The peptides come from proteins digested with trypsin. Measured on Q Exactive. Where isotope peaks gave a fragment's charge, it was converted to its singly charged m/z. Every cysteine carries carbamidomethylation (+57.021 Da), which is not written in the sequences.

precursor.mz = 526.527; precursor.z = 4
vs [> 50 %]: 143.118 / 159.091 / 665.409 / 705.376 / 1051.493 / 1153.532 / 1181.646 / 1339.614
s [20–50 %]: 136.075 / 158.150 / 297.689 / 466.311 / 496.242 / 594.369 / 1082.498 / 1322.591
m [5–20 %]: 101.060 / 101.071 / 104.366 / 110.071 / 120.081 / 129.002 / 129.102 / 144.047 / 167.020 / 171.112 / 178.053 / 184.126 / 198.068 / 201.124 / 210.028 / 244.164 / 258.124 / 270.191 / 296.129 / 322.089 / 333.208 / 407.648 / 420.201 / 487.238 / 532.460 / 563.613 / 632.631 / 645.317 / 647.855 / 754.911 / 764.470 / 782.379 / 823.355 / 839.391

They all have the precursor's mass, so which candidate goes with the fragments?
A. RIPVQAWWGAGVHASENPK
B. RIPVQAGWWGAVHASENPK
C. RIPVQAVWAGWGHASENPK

C - RIPVQAVWAGWGHASENPK. The matched b and y ions number 10 for A, 10 for B and 16 for C.

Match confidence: 0.99
Peak annotations:
immonium Q	101.071
immonium H	110.071
y1-H2O	129.102
internal AV-CO	143.118
immonium W	159.091
internal AV	171.112
b3²⁺	184.126
y2	244.164
internal WA	258.124
b2	270.191
b5²⁺	297.689
b6²⁺	333.208
y8²⁺	420.201
b4	466.311
b5	594.369
y6	645.317
b6	665.409
b7	764.470
y7	782.379
y8	839.391
y10	1082.498
y11	1153.532
y12-NH3	1322.591
y12	1339.614